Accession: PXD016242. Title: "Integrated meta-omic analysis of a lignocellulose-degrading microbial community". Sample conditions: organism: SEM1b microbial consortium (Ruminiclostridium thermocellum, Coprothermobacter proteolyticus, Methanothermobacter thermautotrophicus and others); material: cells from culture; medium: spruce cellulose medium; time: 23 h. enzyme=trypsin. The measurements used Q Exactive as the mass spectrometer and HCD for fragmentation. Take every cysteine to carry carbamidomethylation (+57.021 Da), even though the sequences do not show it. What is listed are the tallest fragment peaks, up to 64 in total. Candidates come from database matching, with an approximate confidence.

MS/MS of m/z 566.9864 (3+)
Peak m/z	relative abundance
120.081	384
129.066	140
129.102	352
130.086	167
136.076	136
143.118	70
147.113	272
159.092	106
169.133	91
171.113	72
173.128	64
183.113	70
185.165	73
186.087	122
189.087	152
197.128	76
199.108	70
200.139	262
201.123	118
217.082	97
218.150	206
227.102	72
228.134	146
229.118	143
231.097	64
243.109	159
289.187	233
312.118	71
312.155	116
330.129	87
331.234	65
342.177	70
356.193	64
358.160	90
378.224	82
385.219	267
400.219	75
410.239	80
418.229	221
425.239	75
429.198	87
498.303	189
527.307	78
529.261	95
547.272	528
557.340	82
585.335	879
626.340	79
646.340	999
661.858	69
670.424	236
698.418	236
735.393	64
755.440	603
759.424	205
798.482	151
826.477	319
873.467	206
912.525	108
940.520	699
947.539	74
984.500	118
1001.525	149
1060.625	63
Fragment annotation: y1 (147.11); y2 (218.15); y3 (289.19); y4 (418.23); y5 (547.27); y6 (646.34); y7 (759.42); y8 (873.47); y10 (1001.53); b3 (385.22); b4 (498.30); b5 (585.34); b6 (698.42); b7 (755.44); b7 2+ (378.22); b8 (826.48); b9 (940.52); b10 2+ (527.31); y1-H2O (129.10); y1-NH3 (130.09); y2-H2O (200.14); y2-NH3 (201.12); y4-H2O (400.22); y5-H2O (529.26); y10-NH3 (984.50); a5 (557.34); a6 (670.42); a8 (798.48); a9 (912.53); internal GA (129.07); internal IG-CO (143.12); internal IG (171.11); internal AN (186.09); internal NI (228.13); internal LD (229.12); internal GAN (243.11); internal EEA-H2O (312.12); internal EEA (330.13); internal IGAN (356.19); internal VEE (358.16); internal VEEA (429.20)
Peptide call: RLDLSIGANIVEEAAK 0.99
PTMs: none
Formula: C73H127N21O25
Mass error: +3.6 ppm
Explained intensity: 81%
Protein match: Extracellular solute-binding protein family 1 (Cthe_1957, A3DGU6)
Location: 252-267
Species: Acetivibrio thermocellus
Residues whose order the peaks leave open: R1-D3